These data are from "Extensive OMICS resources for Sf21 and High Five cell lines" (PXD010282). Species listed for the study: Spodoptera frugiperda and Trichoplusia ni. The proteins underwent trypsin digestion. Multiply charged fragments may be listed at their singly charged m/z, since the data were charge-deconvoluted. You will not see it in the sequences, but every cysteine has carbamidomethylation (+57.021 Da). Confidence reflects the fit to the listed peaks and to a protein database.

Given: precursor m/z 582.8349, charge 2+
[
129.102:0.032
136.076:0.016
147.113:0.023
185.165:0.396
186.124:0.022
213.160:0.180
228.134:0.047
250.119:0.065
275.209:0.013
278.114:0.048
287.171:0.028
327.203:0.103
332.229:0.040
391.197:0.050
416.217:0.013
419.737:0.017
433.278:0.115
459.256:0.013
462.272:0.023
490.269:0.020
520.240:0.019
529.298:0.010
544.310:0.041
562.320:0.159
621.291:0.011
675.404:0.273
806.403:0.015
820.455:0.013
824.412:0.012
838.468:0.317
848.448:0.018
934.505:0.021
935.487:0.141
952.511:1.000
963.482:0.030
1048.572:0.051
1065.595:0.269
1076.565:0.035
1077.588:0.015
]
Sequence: VLNYIETGKK (confidence 0.99)
Modified residues: none | Elemental formula: C53H89N13O16 | Explained intensity: 96% | Backbone bonds with an ion: 9 of 9 | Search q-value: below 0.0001 | Neutral mass: 1163.655 Da
Matched peaks: 952.511 y8; 185.165 a2; 838.468 y7; 675.404 y6; 1065.595 y9; 213.160 b2; 562.320 y5; 935.487 y8-NH3; 433.278 y4; 327.203 b3; 250.119 internal NY-CO; 1048.572 y9-NH3; 391.197 internal LNY; 278.114 internal NY; 228.134 internal LN; 544.310 y5-H2O; 332.229 y3; 129.102 y1-H2O; 287.171 internal TGK; 147.113 y1; 462.272 a4; 186.124 internal GK; 934.505 y8-H2O; 490.269 b4; 520.240 internal NYIE; 419.737 y7 2+; 136.076 imm. Y; 275.209 y2; 820.455 y7-H2O; 416.217 internal ETGK